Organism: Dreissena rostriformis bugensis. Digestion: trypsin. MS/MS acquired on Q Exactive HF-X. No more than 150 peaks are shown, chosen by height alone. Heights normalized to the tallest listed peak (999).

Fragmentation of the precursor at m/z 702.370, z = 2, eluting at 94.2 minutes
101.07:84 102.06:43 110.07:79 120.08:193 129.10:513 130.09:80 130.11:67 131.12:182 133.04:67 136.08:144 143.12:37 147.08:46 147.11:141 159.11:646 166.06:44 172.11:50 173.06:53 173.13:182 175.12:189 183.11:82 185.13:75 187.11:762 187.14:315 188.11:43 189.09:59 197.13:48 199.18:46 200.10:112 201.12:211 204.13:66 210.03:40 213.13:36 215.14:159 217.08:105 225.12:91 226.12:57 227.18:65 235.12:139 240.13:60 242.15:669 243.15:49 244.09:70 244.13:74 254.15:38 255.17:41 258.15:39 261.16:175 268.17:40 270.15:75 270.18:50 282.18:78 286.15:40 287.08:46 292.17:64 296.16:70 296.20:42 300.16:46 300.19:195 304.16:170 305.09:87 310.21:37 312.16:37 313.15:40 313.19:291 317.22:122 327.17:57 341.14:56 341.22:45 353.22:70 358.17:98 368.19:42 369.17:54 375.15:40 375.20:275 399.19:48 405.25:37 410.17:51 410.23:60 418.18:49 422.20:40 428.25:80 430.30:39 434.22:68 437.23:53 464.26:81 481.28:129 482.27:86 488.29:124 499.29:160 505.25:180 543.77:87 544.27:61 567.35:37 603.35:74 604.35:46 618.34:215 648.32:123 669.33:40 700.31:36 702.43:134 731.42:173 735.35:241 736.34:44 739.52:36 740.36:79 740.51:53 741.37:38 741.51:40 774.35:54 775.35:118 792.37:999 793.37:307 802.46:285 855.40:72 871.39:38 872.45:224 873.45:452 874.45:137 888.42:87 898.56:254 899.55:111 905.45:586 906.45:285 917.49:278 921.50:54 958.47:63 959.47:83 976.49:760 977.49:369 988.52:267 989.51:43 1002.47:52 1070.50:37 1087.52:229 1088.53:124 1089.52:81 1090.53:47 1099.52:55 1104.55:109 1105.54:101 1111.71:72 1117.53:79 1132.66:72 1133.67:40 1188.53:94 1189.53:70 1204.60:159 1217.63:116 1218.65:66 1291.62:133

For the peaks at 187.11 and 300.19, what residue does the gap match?
The observed gap, 113.08, agrees with the residue mass of leucine or isoleucine (L/I), 113.08.

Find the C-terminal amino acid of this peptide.
Lysine, K.

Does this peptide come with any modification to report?
Yes. What should be reported: carbamidomethylation on C9.

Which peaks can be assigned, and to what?
y7 792.37 | b2 187.11 | y9 976.49 | internal LQ 242.15 | a2 159.11 | y8 905.45 | y1-H2O 129.10 | y9 iso1 977.49 | y7 iso1 793.37 | internal LQA 313.19 | y8 iso1 906.45 | y3 375.20 | y6 735.35 | y10-NH3 1087.52 | b3 300.19 | y2 261.16 | b5 499.29 | y1 147.11 | b5-H2O 481.28 | y10-NH3 iso1 1088.53 | y4 488.29 | y5 648.32 | y7-NH3 775.35 | y11 1217.63 | internal QA 200.10 | y10 1104.55 | y10 iso1 1105.54 | y3-NH3 358.17 | y8-NH3 888.42 | internal GSC[Carbamidomethyl] 305.09 | y10-H2O^2 543.77 | b5-NH3 482.27 | imm Q 101.07 | y9-NH3 959.47 | y1-NH3 130.09 | b4 428.25 | b3-H2O 282.18 | internal AL 185.13 | y2-NH3 244.13 | imm C(cam) 133.04 | y1-H2O iso1 130.11 | y9-H2O 958.47 | y10-H2O^2 iso1 544.27 | internal LGS-H2O 240.13 | y7-H2O 774.35 | internal QA-CO 172.11 | internal LQ iso1 243.15 | internal LGSC[Carbamidomethyl] 418.18 | internal GSC[Carbamidomethyl]-H2O 287.08 | b2 iso1 188.11 | internal LGS 258.15

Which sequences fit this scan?
SVLQALGSC[Carbamidomethyl]LNNK (99%)

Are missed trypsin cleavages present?
No, none.

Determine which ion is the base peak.
The ion y7 gives the peak at m/z 792.37; it corresponds to the last 7 residues (GSCLNNK), charge 1+.

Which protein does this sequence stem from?
Serine hydroxymethyltransferase (DPMN_026357, A0A9D4RE75, Dreissena polymorpha), residues 59 to 71.